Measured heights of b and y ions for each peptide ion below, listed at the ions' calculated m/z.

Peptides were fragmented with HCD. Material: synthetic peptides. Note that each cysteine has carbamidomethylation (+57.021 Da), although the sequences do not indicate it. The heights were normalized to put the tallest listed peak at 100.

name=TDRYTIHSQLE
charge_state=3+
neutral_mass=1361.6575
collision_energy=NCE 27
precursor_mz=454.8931
|m/z|интенсивность %|отнесение|
|---:|---:|---:|
|148.060|47|y1|
|261.145|4|y2|
|444.222|18|b7++|
|487.738|22|b8++|
|551.767|100|b9++|
|608.309|32|b10++|
|637.294|2|b5|
|750.378|9|b6|
|887.437|6|b7|
|974.469|3|b8|

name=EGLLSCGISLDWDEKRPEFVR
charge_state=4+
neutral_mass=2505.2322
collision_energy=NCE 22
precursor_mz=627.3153
|m/z|интенсивность %|отнесение|
|---:|---:|---:|
|175.119|1|y1|
|187.071|5|b2|
|300.155|8|b3|
|311.187|1|y7+++|
|402.230|1|y6++|
|413.239|2|b4|
|421.256|1|y3|
|454.570|1|y10+++|
|466.277|1|y7++|
|492.913|1|y11+++|
|500.271|1|b5|
|530.607|1|y12+++|
|530.799|1|y8++|
|559.618|9|y13+++|
|588.312|1|y9++|
|597.313|2|y14+++|
|616.320|20|y15+++|
|620.637|1|b16+++|
|669.663|41|y16+++|
|681.352|2|y10++|
|698.674|100|y17+++|
|717.324|1|b7|
|736.369|21|y18+++|
|738.865|2|y11++|
|774.063|2|y19+++|
|793.070|1|y20+++|
|795.407|1|y12++|
|830.408|1|b8|
|838.923|6|y13++|
|895.465|1|y14++|
|923.976|2|y15++|
|1003.991|1|y16++|
|1047.507|1|y17++|

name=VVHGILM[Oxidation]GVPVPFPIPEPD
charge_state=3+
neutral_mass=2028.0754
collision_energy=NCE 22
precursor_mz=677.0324
|m/z|интенсивность %|отнесение|
|---:|---:|---:|
|134.045|16|y1|
|231.098|100|y2|
|412.228|8|b8++|
|457.193|28|y4|
|461.763|26|b9++|
|510.289|9|b10++|
|559.823|9|b11++|
|667.330|7|y6|
|730.410|10|b14++|
|766.428|6|b7|
|786.952|16|b15++|
|823.449|15|b8|
|900.000|9|b17++|
|911.451|28|y8|
|922.518|43|b9|
|1107.572|31|y10|
|1118.639|17|b11|

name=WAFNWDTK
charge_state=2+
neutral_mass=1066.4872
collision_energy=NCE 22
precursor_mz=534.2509
|m/z|интенсивность %|отнесение|
|---:|---:|---:|
|147.113|8|y1|
|248.160|36|y2|
|258.124|70|b2|
|363.187|8|y3|
|405.192|6|b3|
|405.693|4|y6++|
|441.211|1|y7++|
|519.235|3|b4|
|549.267|7|y4|
|663.310|19|y5|
|705.314|1|b5|
|810.378|100|y6|
|820.341|10|b6|
|881.415|39|y7|

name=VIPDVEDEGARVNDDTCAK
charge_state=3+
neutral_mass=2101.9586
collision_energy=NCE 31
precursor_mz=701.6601
|m/z|интенсивность %|отнесение|
|---:|---:|---:|
|147.113|11|y1|
|213.160|18|b2|
|218.150|9|y2|
|378.181|7|y3|
|425.239|2|b4|
|479.228|19|y4|
|575.269|1|y10++|
|594.255|11|y5|
|603.780|12|y11++|
|668.302|28|y12++|
|709.282|2|y6|
|725.815|24|y13++|
|790.336|40|y14++|
|823.325|6|y7|
|839.870|58|y15++|
|897.384|60|y16++|
|922.393|2|y8|
|945.910|100|y17++|
|1206.553|3|y11|
|1335.596|2|y12|
|1450.623|2|y13|
|1579.665|1|y14|

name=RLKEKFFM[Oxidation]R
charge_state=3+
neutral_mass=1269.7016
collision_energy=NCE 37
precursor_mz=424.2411
|m/z|интенсивность %|отнесение|
|---:|---:|---:|
|175.119|100|y1|
|264.169|12|b4++|
|270.192|22|b2|
|322.154|7|y2|
|328.216|22|b5++|
|398.287|37|b3|
|401.750|16|b6++|
|469.223|21|y3|
|527.330|38|b4|
|616.291|25|y4|
|655.425|25|b5|

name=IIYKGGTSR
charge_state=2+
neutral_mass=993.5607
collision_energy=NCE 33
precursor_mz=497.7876
|m/z|интенсивность %|отнесение|
|---:|---:|---:|
|175.119|10|y1|
|227.175|24|b2|
|303.172|13|y6++|
|384.704|41|y7++|
|390.239|4|b3|
|420.220|5|y4|
|441.246|21|y8++|
|477.242|81|y5|
|605.337|44|y6|
|768.400|100|y7|
|881.484|9|y8|

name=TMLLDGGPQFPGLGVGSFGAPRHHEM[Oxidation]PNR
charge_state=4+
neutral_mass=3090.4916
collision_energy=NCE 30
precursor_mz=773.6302
|m/z|интенсивность %|отнесение|
|---:|---:|---:|
|175.119|7|y1|
|233.095|45|b2|
|346.180|34|b3|
|386.215|2|y3|
|459.264|7|b4|
|517.913|2|y13+++|
|533.250|5|y4|
|536.920|5|y14+++|
|569.943|3|y15+++|
|574.291|10|b5|
|588.950|4|y16+++|
|595.286|5|y9++|
|626.644|2|y17+++|
|630.804|2|y10++|
|659.315|12|y11++|
|678.003|61|y19+++|
|688.333|9|b7|
|727.025|13|y20+++|
|732.849|10|y12++|
|776.365|14|y13++|
|802.062|12|y22+++|
|804.876|61|y14++|
|840.077|3|y24+++|
|854.410|12|y15++|
|878.419|7|y25+++|
|882.921|46|y16++|
|913.445|12|b9|
|916.114|3|y26+++|
|939.463|7|y17++|
|967.974|21|y18++|
|1016.500|100|y19++|
|1060.513|11|b10|
|1090.034|14|y20++|
|1214.587|4|b12|
|1215.610|3|b24++|
|1384.693|3|b14|

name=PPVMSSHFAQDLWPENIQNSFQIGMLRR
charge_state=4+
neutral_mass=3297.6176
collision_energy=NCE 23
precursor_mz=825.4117
|m/z|интенсивность %|отнесение|
|---:|---:|---:|
|175.119|3|y1|
|195.113|1|b2|
|294.181|1|b3|
|368.676|6|b7++|
|442.210|8|b8++|
|477.729|12|b9++|
|541.758|11|b10++|
|599.271|46|b11++|
|601.649|26|y15+++|
|611.330|1|y10++|
|655.814|51|b12++|
|663.676|10|y16+++|
|675.359|1|y11++|
|731.901|2|y12++|
|736.345|6|b7|
|748.853|35|b13++|
|782.399|2|y19+++|
|788.922|5|y13++|
|797.380|4|b14++|
|853.444|3|y14++|
|883.413|2|b8|
|901.970|100|y15++|
|954.450|2|b9|
|975.464|1|b17++|
|995.010|24|y16++|
|1035.511|2|y26+++|
|1051.552|7|y17++|
|1067.862|4|y27+++|
|1109.065|7|y18++|
|1173.095|4|y19++|
|1208.613|3|y20++|
|1496.699|3|b13|

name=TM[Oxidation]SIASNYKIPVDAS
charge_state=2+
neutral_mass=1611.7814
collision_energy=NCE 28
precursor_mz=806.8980
|m/z|интенсивность %|отнесение|
|---:|---:|---:|
|106.050|3|y1|
|177.087|8|y2|
|249.090|60|b2|
|292.114|9|y3|
|336.122|43|b3|
|449.206|17|b4|
|488.235|100|y5|
|520.244|6|b5|
|563.284|4|b10++|
|601.319|13|y6|
|611.810|9|b11++|
|661.345|5|b12++|
|718.858|9|b13++|
|729.414|11|y7|
|754.377|9|b14++|
|884.382|11|b8|
|892.477|9|y8|
|1006.520|6|y9|
|1012.477|10|b9|
|1093.552|27|y10|
|1125.561|62|b10|
|1164.589|39|y11|
|1277.674|6|y12|
|1321.682|6|b12|
|1364.706|22|y13|
|1436.709|4|b13|